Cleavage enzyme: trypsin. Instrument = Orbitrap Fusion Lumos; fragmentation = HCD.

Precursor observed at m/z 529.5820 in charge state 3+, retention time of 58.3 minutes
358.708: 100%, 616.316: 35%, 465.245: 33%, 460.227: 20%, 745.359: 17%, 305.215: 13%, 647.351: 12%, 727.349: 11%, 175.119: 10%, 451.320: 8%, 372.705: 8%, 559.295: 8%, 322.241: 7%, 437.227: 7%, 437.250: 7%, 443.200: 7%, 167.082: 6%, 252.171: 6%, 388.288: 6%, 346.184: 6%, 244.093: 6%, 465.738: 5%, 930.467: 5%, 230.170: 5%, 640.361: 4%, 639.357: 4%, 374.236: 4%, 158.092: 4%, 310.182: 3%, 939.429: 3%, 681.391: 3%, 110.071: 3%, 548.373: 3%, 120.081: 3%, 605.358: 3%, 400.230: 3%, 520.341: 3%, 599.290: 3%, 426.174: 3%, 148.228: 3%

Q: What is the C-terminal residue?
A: R (arginine).

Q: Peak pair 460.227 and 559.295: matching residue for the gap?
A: Gap: 99.068 | Match: valine (V) | Residue mass: 99.068

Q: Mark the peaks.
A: y(1) at 175.119; y(3) at 346.184; y(4) at 460.227; y(5) at 559.295; y(6) at 616.316; y(7) at 745.359; b(1) at 465.245; y(1)-NH3 at 158.092; y(4)-NH3 at 443.200; y(6)-NH3 at 599.290; y(7)-H2O at 727.349; b(3)-H3PO4 at 647.351; b(6)-H3PO4 at 930.467; a(1) at 437.250; intact tag at 305.215

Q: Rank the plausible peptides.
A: {"[TMTpro]-C[Carbamidomethyl]IS[Phospho]PEGVNGNR": "secure, 99%"}

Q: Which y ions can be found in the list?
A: y1, y3, y4, y5, y6 and y7.

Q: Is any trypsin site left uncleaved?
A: There are none.